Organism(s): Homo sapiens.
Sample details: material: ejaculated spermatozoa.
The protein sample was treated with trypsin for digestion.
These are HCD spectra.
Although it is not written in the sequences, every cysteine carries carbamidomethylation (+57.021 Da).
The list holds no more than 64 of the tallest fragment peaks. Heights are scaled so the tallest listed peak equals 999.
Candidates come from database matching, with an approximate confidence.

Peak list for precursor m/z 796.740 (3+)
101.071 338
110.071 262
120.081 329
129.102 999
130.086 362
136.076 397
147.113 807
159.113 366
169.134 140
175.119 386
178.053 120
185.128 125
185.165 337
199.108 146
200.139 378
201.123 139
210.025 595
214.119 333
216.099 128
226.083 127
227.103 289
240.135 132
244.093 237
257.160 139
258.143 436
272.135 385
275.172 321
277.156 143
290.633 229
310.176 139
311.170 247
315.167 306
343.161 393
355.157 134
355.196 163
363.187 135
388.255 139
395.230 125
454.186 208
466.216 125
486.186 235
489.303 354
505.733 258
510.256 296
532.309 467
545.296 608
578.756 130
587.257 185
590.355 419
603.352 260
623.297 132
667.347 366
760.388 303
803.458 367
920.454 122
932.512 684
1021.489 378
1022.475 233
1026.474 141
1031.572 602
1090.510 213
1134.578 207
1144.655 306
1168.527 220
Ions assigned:
101.071 → imm(Q)
129.102 → y1-18
130.086 → y1-17
147.113 → y1
169.134 → a2
226.083 → internal EGG-18
244.093 → internal EGG
257.160 → y2-18
258.143 → y2-17
275.172 → y2
315.167 → internal NVT
343.161 → internal VEN
355.196 → internal PEK
388.255 → y3
489.303 → y4
578.756 → b11-17^2+
587.257 → b11^2+
590.355 → y5
803.458 → y7
932.512 → y8
1026.474 → b10
1031.572 → y9
1144.655 → y10
Proposed peptide: VPEKTEGGNNM(ox)ALVENVTTLQK (high)
Chemical formula: C100H170N28O37S | Cleavages seen: 11 of 21 | Protein match: Maestro heat-like repeat-containing protein family member 7 (MROH7, Q68CQ1) | Species: Homo sapiens | Order not shown by the fragments: V1-N10, N16-V17